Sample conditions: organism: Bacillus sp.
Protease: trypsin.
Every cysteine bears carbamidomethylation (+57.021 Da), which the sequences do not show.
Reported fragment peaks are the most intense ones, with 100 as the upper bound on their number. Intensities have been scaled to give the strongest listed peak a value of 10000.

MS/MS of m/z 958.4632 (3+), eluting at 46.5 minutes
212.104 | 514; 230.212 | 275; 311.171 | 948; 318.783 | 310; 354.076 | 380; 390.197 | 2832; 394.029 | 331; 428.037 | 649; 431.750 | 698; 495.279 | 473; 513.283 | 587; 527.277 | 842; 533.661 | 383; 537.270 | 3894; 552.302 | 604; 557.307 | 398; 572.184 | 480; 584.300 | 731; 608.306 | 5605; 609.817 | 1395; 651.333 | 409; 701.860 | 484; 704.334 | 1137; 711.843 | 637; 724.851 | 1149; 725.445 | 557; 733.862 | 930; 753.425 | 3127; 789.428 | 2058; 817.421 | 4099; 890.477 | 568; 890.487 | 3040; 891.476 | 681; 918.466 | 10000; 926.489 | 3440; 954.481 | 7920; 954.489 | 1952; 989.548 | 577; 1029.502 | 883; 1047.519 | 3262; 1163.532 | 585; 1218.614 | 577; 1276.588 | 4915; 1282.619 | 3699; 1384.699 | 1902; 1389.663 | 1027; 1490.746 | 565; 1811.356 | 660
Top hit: RIETGM(ox)IHVNDTTINDEPNVAFGGEK (very strong, 99%)
Formula: C121H193N35O44S
Mass error: +0.6 ppm
Share of listed intensity explained: 80%
Backbone bonds with an ion: 14 of 25
Observed mass: 2872.368 Da
Stretches of unproven order: R1-G5, N15-D16, P18-V20, G23-K26
Peak assignments: int PN = 212.104, int PNV = 311.171, y4 = 390.197, b9^2+ = 527.277, y5 = 537.270, b5 = 557.307, b10^2+ = 584.300, y6 = 608.306, b6 = 704.334, b13-H2O^2+ = 733.862, b7-CH4SO = 753.425, a7 = 789.428, b7 = 817.421, b8-CH4SO = 890.487, y9 = 918.466, a8 = 926.489, b8 = 954.481, b9-CH4SO = 989.548, y10-H2O = 1029.502, y10 = 1047.519, b11-CH4SO = 1218.614, y12 = 1276.588, b11 = 1282.619, y13 = 1389.663